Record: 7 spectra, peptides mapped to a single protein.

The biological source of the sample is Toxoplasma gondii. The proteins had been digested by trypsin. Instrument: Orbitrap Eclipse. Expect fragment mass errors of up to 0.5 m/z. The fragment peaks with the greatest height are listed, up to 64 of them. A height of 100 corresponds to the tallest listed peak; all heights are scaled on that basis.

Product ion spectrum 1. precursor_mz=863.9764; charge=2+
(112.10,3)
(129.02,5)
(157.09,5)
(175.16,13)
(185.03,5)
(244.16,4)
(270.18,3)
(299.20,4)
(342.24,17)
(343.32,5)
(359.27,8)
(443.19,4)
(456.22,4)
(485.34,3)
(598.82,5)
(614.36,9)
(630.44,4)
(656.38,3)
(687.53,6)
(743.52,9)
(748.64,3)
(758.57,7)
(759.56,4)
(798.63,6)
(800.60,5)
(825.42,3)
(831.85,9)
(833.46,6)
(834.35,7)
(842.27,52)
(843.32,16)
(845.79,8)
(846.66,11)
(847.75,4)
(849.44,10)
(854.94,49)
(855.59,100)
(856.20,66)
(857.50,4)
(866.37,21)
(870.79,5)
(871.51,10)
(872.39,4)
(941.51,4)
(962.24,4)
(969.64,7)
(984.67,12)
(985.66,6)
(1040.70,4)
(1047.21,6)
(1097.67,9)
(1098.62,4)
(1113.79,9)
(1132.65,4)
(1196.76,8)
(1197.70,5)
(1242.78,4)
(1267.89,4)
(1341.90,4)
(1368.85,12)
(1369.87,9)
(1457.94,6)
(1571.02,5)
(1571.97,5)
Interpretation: RLSQEELIAGVATPSR, 99%
Ion assignments:
y1-H2O: 157.09
y1: 175.16
y2-H2O: 244.16
b2: 270.18
y3-NH3: 342.24
y3: 359.27
b4: 485.34
b5: 614.36
y6: 630.44
y7: 687.53
b6: 743.52
y8: 758.57
y8 iso1: 759.56
precursor-H2O 2+: 854.94
y9: 871.51
y9 iso1: 872.39
b8: 969.64
y10: 984.67
y10 iso1: 985.66
b9: 1040.70
b10: 1097.67
b10 iso1: 1098.62
y11: 1113.79
b11: 1196.76
b11 iso1: 1197.70
y12: 1242.78
b12: 1267.89
b13: 1368.85
b13 iso1: 1369.87
y14: 1457.94
y15: 1571.02
y15 iso1: 1571.97

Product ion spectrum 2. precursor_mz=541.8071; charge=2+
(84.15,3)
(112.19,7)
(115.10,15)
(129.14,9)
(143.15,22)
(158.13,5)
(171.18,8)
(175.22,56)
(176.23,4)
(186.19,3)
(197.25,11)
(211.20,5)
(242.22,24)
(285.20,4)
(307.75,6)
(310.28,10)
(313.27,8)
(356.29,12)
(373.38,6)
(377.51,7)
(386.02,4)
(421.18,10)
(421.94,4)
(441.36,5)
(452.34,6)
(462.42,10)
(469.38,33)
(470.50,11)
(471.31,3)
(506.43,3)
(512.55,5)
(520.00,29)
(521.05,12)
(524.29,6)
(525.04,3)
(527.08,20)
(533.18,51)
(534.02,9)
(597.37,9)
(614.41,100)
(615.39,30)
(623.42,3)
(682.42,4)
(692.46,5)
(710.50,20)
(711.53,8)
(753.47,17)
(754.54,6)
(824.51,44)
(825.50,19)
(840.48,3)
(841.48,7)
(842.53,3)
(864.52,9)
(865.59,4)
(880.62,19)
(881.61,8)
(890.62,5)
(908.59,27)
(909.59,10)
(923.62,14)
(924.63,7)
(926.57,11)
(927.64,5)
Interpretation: AAVARPGSPTR, 99%
Ion assignments:
a2: 115.10
b2: 143.15
y1-NH3: 158.13
y1: 175.22
b3: 242.22
a4: 285.20
y6 2+: 307.75
b4: 313.27
y3-NH3: 356.29
y3: 373.38
a5: 441.36
b5-NH3: 452.34
b5: 469.38
b5 iso1: 470.50
y10 2+: 506.43
precursor-H2O 2+: 533.18
y6-NH3: 597.37
y6: 614.41
y6 iso1: 615.39
b7: 623.42
b8-H2O: 692.46
b8: 710.50
b8 iso1: 711.53
y7-NH3: 753.47
y7-NH3 iso1: 754.54
y8-NH3: 824.51
y8-NH3 iso1: 825.50
y8: 841.48
y8 iso1: 842.53
a10: 880.62
b10-H2O: 890.62
b10: 908.59
b10 iso1: 909.59
y9-NH3: 923.62
y9-NH3 iso1: 924.63

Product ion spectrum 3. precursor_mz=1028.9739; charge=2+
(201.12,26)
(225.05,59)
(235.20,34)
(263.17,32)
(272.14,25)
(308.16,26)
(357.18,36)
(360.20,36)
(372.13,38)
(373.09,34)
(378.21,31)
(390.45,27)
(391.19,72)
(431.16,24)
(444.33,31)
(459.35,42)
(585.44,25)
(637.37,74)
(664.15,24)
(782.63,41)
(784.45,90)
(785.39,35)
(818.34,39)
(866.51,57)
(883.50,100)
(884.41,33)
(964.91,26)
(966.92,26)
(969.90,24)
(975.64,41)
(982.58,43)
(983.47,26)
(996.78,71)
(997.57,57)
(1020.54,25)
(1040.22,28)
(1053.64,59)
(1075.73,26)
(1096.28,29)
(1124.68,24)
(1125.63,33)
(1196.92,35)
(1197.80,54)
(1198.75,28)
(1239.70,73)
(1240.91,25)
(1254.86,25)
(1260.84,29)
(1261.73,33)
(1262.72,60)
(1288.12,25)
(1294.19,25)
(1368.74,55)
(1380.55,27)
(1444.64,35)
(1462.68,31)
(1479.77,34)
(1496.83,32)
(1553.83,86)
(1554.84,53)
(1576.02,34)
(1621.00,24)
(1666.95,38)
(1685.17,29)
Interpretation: DFQLGQEDAAVVFSC(cam)ASGR, 99%
Ion assignments:
a2: 235.20
b2: 263.17
y4: 390.45
b3: 391.19
y6: 637.37
y7: 784.45
y7 iso1: 785.39
b7: 818.34
y8: 883.50
y8 iso1: 884.41
y9: 982.58
y9 iso1: 983.47
y10: 1053.64
b10: 1075.73
y11: 1124.68
y12: 1239.70
y13: 1368.74
y14: 1496.83
y15: 1553.83
y15 iso1: 1554.84
y16: 1666.95

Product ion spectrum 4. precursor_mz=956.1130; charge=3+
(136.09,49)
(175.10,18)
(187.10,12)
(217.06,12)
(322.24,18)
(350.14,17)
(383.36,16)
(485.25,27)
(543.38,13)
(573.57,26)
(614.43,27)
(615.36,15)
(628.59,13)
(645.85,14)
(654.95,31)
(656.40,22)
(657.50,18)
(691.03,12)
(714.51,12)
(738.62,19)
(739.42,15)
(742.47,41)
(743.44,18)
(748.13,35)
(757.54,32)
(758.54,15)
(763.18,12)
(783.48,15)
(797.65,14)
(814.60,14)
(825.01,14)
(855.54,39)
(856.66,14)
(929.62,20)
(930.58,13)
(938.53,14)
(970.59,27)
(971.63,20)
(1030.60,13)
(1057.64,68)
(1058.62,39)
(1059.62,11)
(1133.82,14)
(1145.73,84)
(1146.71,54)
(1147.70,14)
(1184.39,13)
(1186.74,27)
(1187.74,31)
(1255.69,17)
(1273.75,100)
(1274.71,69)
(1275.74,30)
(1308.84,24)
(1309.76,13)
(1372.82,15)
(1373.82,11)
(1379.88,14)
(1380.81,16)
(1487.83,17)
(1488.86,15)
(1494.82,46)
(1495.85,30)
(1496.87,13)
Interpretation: RLLC(cam)LTGDTDYADVSESDLQEYFR, 99%
Ion assignments:
immonium Y: 136.09
y1: 175.10
y2: 322.24
b3: 383.36
y3: 485.25
b4: 543.38
b10 2+: 573.57
y4: 614.43
y4 iso1: 615.36
b11 2+: 654.95
b5: 656.40
y5: 742.47
y5 iso1: 743.44
b13 2+: 748.13
b6: 757.54
b6 iso1: 758.54
b14 2+ or b7-NH3: 797.65
b7: 814.60
y6: 855.54
y6 iso1: 856.66
b8: 929.62
b8 iso1: 930.58
y7: 970.59
y7 iso1: 971.63
b9: 1030.60
y8: 1057.64
y8 iso1: 1058.62
b10: 1145.73
b10 iso1: 1146.71
y9: 1186.74
y10-H2O: 1255.69
y10: 1273.75
y10 iso1: 1274.71
b11: 1308.84
b11 iso1: 1309.76
y11: 1372.82
y11 iso1: 1373.82
b12: 1379.88
y12: 1487.83
y12 iso1: 1488.86
b13: 1494.82
b13 iso1: 1495.85

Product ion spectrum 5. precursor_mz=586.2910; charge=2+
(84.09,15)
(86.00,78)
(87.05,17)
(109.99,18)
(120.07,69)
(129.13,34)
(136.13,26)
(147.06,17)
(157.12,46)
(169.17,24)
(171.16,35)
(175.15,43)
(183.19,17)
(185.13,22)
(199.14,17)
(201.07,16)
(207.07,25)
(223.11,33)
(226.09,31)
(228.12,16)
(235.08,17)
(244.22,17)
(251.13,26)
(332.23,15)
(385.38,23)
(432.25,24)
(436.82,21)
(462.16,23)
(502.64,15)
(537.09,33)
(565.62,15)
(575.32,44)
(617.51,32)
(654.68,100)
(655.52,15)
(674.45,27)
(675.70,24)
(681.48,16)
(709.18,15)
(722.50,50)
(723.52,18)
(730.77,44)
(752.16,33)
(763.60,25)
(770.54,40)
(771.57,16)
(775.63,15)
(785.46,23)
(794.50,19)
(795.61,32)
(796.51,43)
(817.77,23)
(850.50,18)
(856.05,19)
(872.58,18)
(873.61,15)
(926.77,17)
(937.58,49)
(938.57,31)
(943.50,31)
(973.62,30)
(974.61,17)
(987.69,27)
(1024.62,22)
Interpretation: FSSGAFLSEAR, 99%
Ion assignments:
immonium L/I: 86.00
y1-H2O: 157.12
y1: 175.15
a2: 207.07
y2-H2O: 228.12
b2: 235.08
b5-H2O: 432.25
y4: 462.16
y5: 575.32
y6: 722.50
y6 iso1: 723.52
y8: 850.50
y9: 937.58
y9 iso1: 938.57
y10: 1024.62

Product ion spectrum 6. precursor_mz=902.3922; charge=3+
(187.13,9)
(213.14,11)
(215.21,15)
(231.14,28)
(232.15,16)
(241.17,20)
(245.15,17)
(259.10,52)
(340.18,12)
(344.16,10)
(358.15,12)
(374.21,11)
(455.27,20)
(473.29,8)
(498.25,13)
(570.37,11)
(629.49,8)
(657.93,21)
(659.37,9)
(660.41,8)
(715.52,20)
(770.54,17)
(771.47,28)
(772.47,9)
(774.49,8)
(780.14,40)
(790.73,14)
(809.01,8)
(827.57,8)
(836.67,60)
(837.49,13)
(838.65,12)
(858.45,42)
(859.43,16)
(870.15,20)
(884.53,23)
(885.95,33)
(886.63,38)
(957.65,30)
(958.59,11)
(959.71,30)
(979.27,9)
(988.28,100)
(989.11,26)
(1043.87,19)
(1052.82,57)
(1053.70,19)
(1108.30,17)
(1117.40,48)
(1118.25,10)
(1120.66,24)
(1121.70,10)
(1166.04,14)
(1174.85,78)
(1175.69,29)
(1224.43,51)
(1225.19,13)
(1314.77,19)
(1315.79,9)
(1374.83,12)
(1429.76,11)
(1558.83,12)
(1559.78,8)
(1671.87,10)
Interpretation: EEVDEEGFVIEDGHYVSGSEHEGR, 99%
Ion assignments:
y2-NH3: 215.21
a2: 231.14
b2-H2O: 241.17
b2: 259.10
b3-H2O: 340.18
b3: 358.15
b4-H2O: 455.27
b4: 473.29
y4: 498.25
y11 2+: 629.49
y12 2+: 657.93
y18 3+: 659.37
y13 2+: 715.52
y7: 771.47
y7 iso1: 772.47
y14 2+: 780.14
y15-H2O 2+: 827.57
y15 2+: 836.67
y8: 858.45
y8 iso1: 859.43
y16 2+: 885.95
y9: 957.65
y9 iso1: 958.59
y17 2+: 959.71
y18-H2O 2+: 979.27
y18 2+: 988.28
y19 2+: 1052.82
y20-H2O 2+: 1108.30
y20 2+: 1117.40
y10: 1120.66
y10 iso1: 1121.70
y21 2+: 1174.85
y22 2+: 1224.43
y12: 1314.77
y12 iso1: 1315.79
y13: 1429.76
y14: 1558.83
y14 iso1: 1559.78
y15: 1671.87

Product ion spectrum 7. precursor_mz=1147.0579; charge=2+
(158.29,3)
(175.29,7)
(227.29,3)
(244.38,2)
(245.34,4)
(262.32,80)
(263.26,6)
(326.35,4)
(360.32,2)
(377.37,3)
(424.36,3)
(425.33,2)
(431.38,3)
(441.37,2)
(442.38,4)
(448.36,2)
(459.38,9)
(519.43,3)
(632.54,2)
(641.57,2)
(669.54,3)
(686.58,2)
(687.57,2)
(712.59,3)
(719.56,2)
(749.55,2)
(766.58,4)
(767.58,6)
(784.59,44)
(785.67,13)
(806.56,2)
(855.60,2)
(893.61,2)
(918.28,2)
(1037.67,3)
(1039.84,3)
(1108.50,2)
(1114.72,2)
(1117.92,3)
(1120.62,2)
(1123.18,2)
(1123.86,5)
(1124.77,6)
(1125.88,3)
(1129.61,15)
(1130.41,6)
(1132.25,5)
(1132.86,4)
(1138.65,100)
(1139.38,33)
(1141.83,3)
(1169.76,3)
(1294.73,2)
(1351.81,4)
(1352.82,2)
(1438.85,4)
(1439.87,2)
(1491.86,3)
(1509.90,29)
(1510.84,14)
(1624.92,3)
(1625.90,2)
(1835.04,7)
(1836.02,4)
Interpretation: QSSRPLDASGGISGSSSSLAADSR, 99%
Ion assignments:
y1-NH3: 158.29
y1: 175.29
y2-H2O: 244.38
y2-NH3: 245.34
y2: 262.32
y3-NH3: 360.32
y3: 377.37
b4-H2O: 441.37
b4-NH3: 442.38
y4: 448.36
b4: 459.38
y5: 519.43
y6: 632.54
a6: 641.57
b6: 669.54
y7: 719.56
b7-H2O: 766.58
b7-NH3: 767.58
b7: 784.59
b7 iso1: 785.67
y8: 806.56
b8: 855.60
y9: 893.61
y11: 1037.67
y22 2+: 1039.84
y12: 1124.77
y12 iso1: 1125.88
a12: 1141.83
b12: 1169.76
y14: 1294.73
y15: 1351.81
y15 iso1: 1352.82
y16: 1438.85
y16 iso1: 1439.87
y17-H2O: 1491.86
y17: 1509.90
y17 iso1: 1510.84
y18: 1624.92
y18 iso1: 1625.90
y20: 1835.04
y20 iso1: 1836.02

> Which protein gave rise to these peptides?
Transmembrane protein (TGME49_311230, A0A125YPQ0).